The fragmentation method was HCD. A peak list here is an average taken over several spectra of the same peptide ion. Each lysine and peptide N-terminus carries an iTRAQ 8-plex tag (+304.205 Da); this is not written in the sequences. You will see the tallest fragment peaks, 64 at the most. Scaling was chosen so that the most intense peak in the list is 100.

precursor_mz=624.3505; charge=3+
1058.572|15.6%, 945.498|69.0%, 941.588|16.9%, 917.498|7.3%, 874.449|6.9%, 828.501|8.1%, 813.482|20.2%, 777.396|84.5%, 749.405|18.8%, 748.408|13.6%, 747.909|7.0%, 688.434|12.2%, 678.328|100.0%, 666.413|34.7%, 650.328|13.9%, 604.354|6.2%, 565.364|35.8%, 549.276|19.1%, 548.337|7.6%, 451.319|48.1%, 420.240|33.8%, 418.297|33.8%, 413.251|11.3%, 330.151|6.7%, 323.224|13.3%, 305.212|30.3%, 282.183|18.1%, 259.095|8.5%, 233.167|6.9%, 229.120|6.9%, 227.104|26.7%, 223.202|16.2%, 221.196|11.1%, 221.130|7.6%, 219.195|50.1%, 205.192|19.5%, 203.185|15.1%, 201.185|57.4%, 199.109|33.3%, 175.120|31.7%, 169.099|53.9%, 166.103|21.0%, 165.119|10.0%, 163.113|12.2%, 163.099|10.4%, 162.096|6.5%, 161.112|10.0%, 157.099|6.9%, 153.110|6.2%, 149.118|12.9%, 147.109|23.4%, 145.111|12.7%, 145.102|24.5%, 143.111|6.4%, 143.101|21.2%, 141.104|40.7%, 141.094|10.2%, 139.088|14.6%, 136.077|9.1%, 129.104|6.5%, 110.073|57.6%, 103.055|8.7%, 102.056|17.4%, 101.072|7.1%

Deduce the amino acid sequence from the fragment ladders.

The 3+ precursor at m/z 624.3505 corresponds to a neutral mass of 1870.030 Da.

y series | from C-terminus | start H2O + H+ (19.018):
y1 451.319: +432.301 = K(+304.21)
y2 565.364: +114.045 = N
y3 666.413: +101.049 = T
y4 813.482: +147.069 = F
From the final y ion to the full peptide (MH+): 1057.55 = residues not identified by this step

With a proton (1.007) as the starting point, the b ladder from the N-terminus reads:
b1 420.240: +419.233 = D with the terminal +304.21
b3 678.328: +258.088 = possibly E + E
b4 777.396: +99.068 = V
b5 874.449: +97.053 = P
b7 1058.572: +184.123 = a gap consistent with A + L/I

That gives D(258.088 Da)VP(184.123 Da)FTNK; these steps do not settle the rest.

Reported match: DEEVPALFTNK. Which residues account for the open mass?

258.088 Da is EE, whose residues add up to 258.085.
184.123 Da is AL, whose residues add up to 184.121.
The peptide's calculated mass is 1870.030 Da.

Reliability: 0.99
Interpreted peaks:
| m/z | ion |
|---|---|
| 451.319 | y1 |
| 565.364 | y2 |
| 666.413 | y3 |
| 813.482 | y4 |
| 420.240 | b1 |
| 678.328 | b3 |
| 777.396 | b4 |
| 874.449 | b5 |
| 1058.572 | b7 |
| 548.337 | y2-NH3 |
| 650.328 | a3 |
| 749.405 | a4 |
| 282.183 | int. PAL |
| 102.056 | imm E |
| 305.212 | whole tag |